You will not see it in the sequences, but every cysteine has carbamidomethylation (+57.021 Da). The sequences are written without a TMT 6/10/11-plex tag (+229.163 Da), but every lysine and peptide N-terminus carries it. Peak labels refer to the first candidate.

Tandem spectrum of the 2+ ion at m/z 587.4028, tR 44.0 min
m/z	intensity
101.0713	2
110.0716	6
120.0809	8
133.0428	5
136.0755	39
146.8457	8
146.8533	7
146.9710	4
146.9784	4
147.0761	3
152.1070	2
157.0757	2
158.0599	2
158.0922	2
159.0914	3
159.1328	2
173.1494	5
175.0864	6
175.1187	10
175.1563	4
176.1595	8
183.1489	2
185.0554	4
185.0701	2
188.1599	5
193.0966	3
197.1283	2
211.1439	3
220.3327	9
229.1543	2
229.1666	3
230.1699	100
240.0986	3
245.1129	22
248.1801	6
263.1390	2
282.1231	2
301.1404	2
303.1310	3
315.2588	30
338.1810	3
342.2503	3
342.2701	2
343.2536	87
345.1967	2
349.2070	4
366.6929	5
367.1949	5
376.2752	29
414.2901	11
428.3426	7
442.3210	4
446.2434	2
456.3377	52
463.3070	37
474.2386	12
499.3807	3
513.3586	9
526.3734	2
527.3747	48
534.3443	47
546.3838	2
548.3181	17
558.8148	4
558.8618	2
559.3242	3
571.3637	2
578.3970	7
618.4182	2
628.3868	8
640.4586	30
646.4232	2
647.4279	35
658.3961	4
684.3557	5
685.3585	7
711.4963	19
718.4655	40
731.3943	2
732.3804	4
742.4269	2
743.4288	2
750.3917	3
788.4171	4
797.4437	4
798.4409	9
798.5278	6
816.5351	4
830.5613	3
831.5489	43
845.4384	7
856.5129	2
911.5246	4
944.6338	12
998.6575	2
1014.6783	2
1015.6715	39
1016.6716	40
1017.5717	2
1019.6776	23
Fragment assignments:
ion	m/z
y1+	376.2752
y2+	463.3070
y3+	534.3443
y4+	647.4279
y5+	718.4655
y6+	831.5489
b1+	343.2536
b2+	456.3377
b3+	527.3747
b4+	640.4586
b5+	711.4963
b6+	798.5278
a1+	315.2588
a2+	428.3426
a3+	499.3807
prec-H2O++	578.3970
whole tag	230.1699
Best match: LLALASK
Reliability: 0.99
Chemical formula: C49[13C]8H102N10[15N]2O13 | Theoretical neutral mass: 1172.7898 Da | Intensity explained: 56% | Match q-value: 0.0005 | From protein: Cell division protein FtsZ (ftsZ, A0A6P1ZMH0) | Protein positions: 169-175

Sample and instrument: Derived from Oceanidesulfovibrio marinus. Conditions of this sample: run type: fraction series; strain: CS1; material: cells. Proteins were digested with trypsin. Instrument = Q Exactive Plus; fragmentation = HCD.